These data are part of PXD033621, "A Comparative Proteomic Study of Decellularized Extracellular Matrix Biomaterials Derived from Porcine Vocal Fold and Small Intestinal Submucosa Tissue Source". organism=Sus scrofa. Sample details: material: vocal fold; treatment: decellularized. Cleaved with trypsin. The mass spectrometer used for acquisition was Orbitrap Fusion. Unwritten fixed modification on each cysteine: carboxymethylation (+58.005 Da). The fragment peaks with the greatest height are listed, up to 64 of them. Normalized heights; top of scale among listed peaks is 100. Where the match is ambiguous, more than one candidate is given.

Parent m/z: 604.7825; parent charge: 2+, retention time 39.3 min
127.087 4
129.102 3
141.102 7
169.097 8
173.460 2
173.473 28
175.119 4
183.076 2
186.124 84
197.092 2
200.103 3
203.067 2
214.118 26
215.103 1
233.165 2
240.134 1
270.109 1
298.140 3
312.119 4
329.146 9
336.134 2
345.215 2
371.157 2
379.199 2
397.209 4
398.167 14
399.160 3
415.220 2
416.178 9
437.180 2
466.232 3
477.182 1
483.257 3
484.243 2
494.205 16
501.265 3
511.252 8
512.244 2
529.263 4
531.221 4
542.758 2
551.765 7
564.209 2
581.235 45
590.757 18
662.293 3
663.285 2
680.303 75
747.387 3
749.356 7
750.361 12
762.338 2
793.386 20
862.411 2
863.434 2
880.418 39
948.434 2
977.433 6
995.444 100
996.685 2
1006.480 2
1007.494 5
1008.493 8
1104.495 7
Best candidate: SDNVLPM(+15.99)SSSR
Probability: 90%
Competing matches: none
Modified residues: oxidation on M7
Mass error: +0.1 ppm
Intensity explained: 24%
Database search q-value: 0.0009
Measured neutral mass: 1207.550 Da
Marked peaks: {"y1": 175.12, "y6": 680.30, "y7": 793.39, "b2": 203.07, "b4": 416.18, "b5": 529.26, "y6-H2O": 662.29, "y6-NH3": 663.29, "y10-NH3": 1104.50, "b4-H2O": 398.17, "b5-H2O": 511.25, "a5": 501.27, "internal-DNV": 329.15}